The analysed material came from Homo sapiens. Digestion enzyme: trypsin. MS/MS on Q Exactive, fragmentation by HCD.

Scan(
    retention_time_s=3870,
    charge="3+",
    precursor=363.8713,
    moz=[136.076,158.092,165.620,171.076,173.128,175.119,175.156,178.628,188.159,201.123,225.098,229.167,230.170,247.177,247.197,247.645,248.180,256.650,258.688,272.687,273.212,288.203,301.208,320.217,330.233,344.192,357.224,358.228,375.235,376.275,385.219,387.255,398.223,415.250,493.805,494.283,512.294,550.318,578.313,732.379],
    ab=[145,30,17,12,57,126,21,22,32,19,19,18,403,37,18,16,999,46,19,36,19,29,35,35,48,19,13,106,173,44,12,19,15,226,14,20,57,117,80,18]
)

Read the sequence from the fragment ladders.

The neutral mass of the precursor (m/z 363.8713, 3+) is 1088.592 Da.

In the y series, reading runs from the C-terminus and begins at water plus a proton (19.018):
y1 175.119: +156.101 = R
y2 288.203: +113.084 = L/I
y3 375.235: +87.032 = S
y4 512.294: +137.059 = H
y6 732.379: +220.085 = maybe G + Y; order not shown
Final y -> MH+: 357.22 = Q with the terminal +229.16

b series | from N-terminus | start H+ (1.007):
b1 358.228: +357.221 = Q with the terminal +229.16
b2 415.250: +57.022 = G
b3 578.313: +163.063 = Y

[TMT6plex]-QGYHSLR, calculated mass 1088.593 Da, is the peptide that was matched. The ladders do not distinguish L from I.

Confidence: 0.99
Peak assignments:
- y1, 175.119
- y2, 288.203
- y3, 375.235
- y4, 512.294
- y4 2+, 256.650
- y6, 732.379
- b1, 358.228
- b2, 415.250
- b3, 578.313
- y1-NH3, 158.092
- y3-H2O, 357.224
- y4-H2O, 494.283
- y4-H2O 2+, 247.645
- b2-NH3, 398.223
- a1, 330.233
- a2, 387.255
- a3, 550.318
- SL-CO internal, 173.128
- SL internal, 201.123
- HS internal, 225.098
- immonium Y, 136.076
- cleaved tag, 230.170